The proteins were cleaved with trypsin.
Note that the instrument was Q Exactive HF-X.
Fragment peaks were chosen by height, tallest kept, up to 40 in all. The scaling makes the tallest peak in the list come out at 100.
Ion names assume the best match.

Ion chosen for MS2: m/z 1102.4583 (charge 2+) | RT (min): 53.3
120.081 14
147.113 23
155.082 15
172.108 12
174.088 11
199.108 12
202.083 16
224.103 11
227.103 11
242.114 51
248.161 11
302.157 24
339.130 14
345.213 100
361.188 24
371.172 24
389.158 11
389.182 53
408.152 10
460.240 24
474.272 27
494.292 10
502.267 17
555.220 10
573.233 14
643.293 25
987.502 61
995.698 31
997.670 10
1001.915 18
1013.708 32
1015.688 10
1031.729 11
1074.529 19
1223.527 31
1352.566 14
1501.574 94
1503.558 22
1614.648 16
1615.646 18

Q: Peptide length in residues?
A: The peptide is 20 residues long.

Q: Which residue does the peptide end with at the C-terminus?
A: Lysine, symbol K.

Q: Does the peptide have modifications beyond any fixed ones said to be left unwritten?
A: Yes, the following: methylthio (MMTS) blocking on C8 and methylthio (MMTS) blocking on C10.

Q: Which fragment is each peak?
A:
147.113  y1
248.161  y2
345.213  y3
460.240  y4
987.502  y9
1074.529  y10
1223.527  y11
1352.566  y12
1501.574  y13
1614.648  y14
1001.915  y18(2+)
202.083  b2
339.130  b4-NH3
573.233  b6-NH3
174.088  a2
155.082  int PG
199.108  int PT
224.103  int SPG-H2O
227.103  int PE
242.114  int SPG
389.182  int PGSF
502.267  int PGSFI
643.293  int PESTLD
120.081  imm F
1615.646  y14 iso1

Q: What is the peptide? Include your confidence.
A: NSPGSFIC(+45.99)EC(+45.99)SPESTLDPTK
Est. probability: 99%